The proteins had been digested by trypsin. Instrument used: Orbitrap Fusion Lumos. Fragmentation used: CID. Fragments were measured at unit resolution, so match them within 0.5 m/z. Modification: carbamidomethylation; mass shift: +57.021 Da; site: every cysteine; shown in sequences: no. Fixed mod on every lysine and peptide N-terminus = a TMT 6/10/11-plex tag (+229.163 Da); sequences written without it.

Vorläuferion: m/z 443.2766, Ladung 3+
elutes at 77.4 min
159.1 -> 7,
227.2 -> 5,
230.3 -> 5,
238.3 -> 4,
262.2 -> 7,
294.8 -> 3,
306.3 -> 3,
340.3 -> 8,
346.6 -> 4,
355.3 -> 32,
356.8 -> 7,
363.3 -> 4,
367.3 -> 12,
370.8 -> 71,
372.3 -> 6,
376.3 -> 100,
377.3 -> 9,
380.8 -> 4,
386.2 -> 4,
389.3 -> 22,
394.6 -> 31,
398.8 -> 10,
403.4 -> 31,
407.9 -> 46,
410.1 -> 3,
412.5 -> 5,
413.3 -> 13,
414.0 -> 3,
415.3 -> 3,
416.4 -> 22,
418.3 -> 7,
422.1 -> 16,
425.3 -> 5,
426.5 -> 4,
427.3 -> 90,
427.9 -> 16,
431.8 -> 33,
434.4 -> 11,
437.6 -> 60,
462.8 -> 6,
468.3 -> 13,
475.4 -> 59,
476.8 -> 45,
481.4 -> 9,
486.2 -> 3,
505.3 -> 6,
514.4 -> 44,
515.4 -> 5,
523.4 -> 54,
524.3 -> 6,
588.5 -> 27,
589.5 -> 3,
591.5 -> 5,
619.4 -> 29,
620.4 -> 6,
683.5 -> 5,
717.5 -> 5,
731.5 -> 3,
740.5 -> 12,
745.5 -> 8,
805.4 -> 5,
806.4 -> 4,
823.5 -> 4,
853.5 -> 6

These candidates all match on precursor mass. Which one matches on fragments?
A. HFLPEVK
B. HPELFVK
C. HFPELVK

Which one? C, HFPELVK. How many b and y ions does each candidate match? 10 for A, 8 for B and 16 for C.

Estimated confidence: 99%
Fragment ions: 376.3 y1, 475.4 y2, 238.3 y2(2+), 588.5 y3, 717.5 y4, 407.9 y5(2+), 481.4 y6(2+), 367.3 b1, 514.4 b2, 740.5 b4, 370.8 b4(2+), 853.5 b5, 427.3 b5(2+), 476.8 b6(2+), 398.8 y5-H2O(2+), 437.6 precursor-H2O(3+), 377.3 y1 isotope, 515.4 b2 isotope, 589.5 y3 isotope